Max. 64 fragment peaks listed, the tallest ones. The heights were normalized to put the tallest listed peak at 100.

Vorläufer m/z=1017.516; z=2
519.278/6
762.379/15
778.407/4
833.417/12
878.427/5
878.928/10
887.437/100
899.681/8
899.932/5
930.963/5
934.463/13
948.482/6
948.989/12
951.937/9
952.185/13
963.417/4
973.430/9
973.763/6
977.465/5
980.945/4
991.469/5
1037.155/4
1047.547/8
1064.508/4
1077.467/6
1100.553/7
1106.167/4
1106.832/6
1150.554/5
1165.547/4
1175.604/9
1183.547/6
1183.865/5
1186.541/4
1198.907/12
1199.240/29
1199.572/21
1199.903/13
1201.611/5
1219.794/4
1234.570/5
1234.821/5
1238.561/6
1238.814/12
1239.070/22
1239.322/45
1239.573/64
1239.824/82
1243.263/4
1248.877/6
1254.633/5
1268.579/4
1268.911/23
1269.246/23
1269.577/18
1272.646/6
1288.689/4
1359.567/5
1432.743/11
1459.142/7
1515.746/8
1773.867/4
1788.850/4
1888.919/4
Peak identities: y17++ 887.437; y7 762.379; y9 934.463; y8 833.417; y14 1432.743; y17-NH3++ 878.928; y11 1175.604; y10 1047.547; b14 1515.746; b10 1100.553; y5 519.278; b12 1272.646; b12-H2O 1254.633; b11 1201.611; y17-H2O++ 878.427; y17 1773.867; b17 1788.850; y12 1288.689
Ranked matches:
- FLPEDGSLQLTAGWTGDVK (prob. 0.99)
Molecular formula: C92H140N22O30
Bond coverage: 10 of 18
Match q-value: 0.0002
Measured neutral mass: 2033.017 Da
Residues whose order the peaks leave open: F1-L2, P3-D5, G6-S7, G13-W14, T15-D17, V18-K19

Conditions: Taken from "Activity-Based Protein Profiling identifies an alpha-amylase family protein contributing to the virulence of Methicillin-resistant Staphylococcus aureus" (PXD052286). The sample under study is from Staphylococcus aureus. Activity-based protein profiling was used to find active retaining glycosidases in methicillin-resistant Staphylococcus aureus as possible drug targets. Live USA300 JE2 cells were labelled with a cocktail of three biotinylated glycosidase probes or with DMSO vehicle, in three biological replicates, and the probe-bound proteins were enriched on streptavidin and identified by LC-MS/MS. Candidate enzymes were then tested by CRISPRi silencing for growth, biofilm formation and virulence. Conditions of this sample: strain: USA300 JE2; material: cells; medium: tryptic soy agar with 100 mM MgCl2; time: 24 h growth; extract: streptavidin enrichment of probe-labelled proteins. The peptides come from proteins digested with trypsin. The measurements used LTQ Orbitrap as the mass spectrometer and CID for fragmentation.